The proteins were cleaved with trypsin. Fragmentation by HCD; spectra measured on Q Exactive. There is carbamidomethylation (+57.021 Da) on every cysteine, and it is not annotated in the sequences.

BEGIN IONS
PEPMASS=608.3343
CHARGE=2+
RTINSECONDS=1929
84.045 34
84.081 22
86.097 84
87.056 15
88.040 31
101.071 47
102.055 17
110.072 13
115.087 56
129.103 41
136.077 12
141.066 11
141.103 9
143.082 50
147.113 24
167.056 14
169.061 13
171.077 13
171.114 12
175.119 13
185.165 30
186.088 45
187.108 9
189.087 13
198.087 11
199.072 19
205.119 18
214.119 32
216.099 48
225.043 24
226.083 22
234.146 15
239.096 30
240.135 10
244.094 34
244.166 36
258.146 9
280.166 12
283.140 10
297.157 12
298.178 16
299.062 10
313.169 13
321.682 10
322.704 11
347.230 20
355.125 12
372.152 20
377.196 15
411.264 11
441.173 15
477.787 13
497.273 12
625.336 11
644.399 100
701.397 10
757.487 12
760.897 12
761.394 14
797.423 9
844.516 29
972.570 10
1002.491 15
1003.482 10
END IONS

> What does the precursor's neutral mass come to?
The m/z less the proton mass (1.00728), all multiplied by 2, is 1214.654 Da.

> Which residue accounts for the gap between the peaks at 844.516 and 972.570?
A difference of 128.054 is observed; it matches glutamine (Q), residue mass 128.059.

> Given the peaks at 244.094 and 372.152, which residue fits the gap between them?
Measured gap 128.058 versus residue mass 128.059: a match to glutamine (Q).

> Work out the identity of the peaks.
644.40 y6
86.10 L/I immonium
216.10 a2
101.07 Q immonium
129.10 y1-H2O
84.05 E-H2O immonium
244.09 b2
844.52 y8
147.11 y1
84.08 K-NH3 immonium
226.08 b2-H2O
347.23 y3
372.15 b3
102.06 E immonium
298.18 int. SIP
87.06 a1
441.17 b4-H2O
234.15 y2
477.79 y9-H2O(2+)
757.49 y7
355.13 b3-NH3
280.17 int. SIP-H2O
322.70 y6(2+)
411.26 int. IPTV
972.57 y9

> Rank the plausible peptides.
NEQSIPTVLSK (prob. 99%)

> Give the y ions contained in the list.
y1, y2, y3, y6, y7, y8 and y9.

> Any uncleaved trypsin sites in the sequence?
No.